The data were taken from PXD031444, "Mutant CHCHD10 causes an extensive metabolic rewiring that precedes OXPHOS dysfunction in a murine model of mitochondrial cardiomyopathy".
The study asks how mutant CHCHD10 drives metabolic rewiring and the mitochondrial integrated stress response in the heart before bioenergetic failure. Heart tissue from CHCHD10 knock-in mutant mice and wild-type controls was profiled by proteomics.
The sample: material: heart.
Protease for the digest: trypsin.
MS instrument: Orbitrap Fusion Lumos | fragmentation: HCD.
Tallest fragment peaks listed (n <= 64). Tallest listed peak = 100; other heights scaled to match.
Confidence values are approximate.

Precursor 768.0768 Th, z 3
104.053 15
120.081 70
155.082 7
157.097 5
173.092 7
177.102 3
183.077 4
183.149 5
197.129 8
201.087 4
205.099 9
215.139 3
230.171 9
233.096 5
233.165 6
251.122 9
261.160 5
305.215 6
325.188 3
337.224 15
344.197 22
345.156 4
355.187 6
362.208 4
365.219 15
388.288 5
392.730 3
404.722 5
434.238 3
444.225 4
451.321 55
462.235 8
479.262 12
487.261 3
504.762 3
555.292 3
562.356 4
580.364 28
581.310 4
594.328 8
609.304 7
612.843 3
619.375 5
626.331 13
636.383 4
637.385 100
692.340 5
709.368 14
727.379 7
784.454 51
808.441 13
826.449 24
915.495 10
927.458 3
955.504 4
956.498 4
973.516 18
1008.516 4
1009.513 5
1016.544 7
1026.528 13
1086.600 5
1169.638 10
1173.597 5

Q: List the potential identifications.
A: {"EAPGPINFTVFLTMFGEK[+304.2071]": "99%"}

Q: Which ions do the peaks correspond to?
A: 637.385 [y(3)], 120.081 [imm. F], 451.321 [y(1)], 784.454 [y(4)], 580.364 [y(2)], 344.197 [internal-FLT-18], 365.219 [internal-PGPI], 104.053 [imm. M], 626.331 [internal-PGPINF], 1026.528 [b(10)], 479.262 [internal-PGPIN], 915.495 [y(5)], 205.099 [internal-FG], 462.235 [internal-NFTV], 197.129 [internal-LT-18], 1016.544 [y(6)], 155.082 [internal-PG], 173.092 [a(2)], 305.215 [whole tag], 233.165 [internal-FL-28], 1173.597 [b(11)], 619.375 [y(3)-18], 233.096 [internal-TM], 1009.513 [b(10)-18 iso1], 261.160 [internal-FL], 362.208 [internal-FLT], 201.087 [b(2)], 1008.516 [b(10)-18], 562.356 [y(2)-18], 183.077 [b(2)-18], 325.188 [internal-PIN], 215.139 [internal-LT], 927.458 [b(9)], 177.102 [internal-FG-28], 392.730 [y(4)^2]